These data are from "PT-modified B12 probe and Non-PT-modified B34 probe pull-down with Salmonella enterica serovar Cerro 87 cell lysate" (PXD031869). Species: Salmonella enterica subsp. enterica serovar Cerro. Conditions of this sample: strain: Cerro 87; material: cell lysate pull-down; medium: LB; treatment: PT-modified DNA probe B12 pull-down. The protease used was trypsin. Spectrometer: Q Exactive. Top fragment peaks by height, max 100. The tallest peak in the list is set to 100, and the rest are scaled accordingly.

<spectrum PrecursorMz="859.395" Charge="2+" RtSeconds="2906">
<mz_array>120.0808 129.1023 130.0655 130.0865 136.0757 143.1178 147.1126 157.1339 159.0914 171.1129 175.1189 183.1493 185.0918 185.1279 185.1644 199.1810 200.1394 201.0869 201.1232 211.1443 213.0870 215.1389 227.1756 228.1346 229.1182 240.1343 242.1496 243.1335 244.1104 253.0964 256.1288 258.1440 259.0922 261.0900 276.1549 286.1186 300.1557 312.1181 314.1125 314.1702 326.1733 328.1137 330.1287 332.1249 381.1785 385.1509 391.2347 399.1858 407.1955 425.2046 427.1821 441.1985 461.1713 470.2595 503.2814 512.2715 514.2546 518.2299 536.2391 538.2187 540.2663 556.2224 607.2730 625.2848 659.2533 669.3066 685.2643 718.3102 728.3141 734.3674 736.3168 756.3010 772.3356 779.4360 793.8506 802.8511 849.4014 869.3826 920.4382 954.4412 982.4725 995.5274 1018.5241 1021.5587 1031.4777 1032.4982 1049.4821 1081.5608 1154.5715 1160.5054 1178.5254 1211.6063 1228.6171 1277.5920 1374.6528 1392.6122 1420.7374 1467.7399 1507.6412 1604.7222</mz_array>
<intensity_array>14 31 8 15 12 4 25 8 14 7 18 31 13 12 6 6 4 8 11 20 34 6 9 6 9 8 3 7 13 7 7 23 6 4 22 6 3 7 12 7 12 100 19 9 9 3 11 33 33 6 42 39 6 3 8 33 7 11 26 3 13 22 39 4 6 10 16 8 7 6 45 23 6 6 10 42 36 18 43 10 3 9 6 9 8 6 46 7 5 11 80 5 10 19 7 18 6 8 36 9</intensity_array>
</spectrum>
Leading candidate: LPDDVEEAIEAEMEK [very strong, 99%]
Chemical formula: C72H116N16O30S | Monoisotopic mass: 1716.7764 Da | Intensity explained: 74% | Backbone bonds with an ion: 14 of 14 | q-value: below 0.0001 | Precursor neutral mass: 1716.775 Da | Stretches of unproven order: none
Marked peaks: 147.1126 (y1), 276.1549 (y2), 407.1955 (y3), 536.2391 (y4), 607.2730 (y5), 736.3168 (y6), 849.4014 (y7), 425.2046 (y7^2+), 920.4382 (y8), 1049.4821 (y9), 1178.5254 (y10), 1277.5920 (y11), 1392.6122 (y12), 1507.6412 (y13), 802.8511 (y14^2+), 211.1443 (b2), 326.1733 (b3), 441.1985 (b4), 540.2663 (b5), 669.3066 (b6), 869.3826 (b8), 982.4725 (b9), 129.1023 (y1-H2O), 130.0865 (y1-NH3), 258.1440 (y2-H2O), 518.2299 (y4-H2O), 718.3102 (y6-H2O), 1031.4777 (y9-H2O), 1160.5054 (y10-H2O), 793.8506 (y14-H2O^2+), 183.1493 (a2), 512.2715 (a5), 157.1339 (internal AI-CO), 185.0918 (internal PD-CO), 185.1279 (internal AI), 201.0869 (internal EA), 201.1232 (internal VE-CO), 213.0870 (internal PD), 215.1389 (internal IE-CO), 229.1182 (internal VE), 243.1335 (internal IE), 259.0922 (internal EE), 261.0900 (internal EM), 314.1702 (internal EAI), 328.1137 (internal PDD), 330.1287 (internal DDV), 332.1249 (internal AEM), 427.1821 (internal PDDV), 461.1713 (internal EAEM), 556.2224 (internal PDDVE), 685.2643 (internal PDDVEE)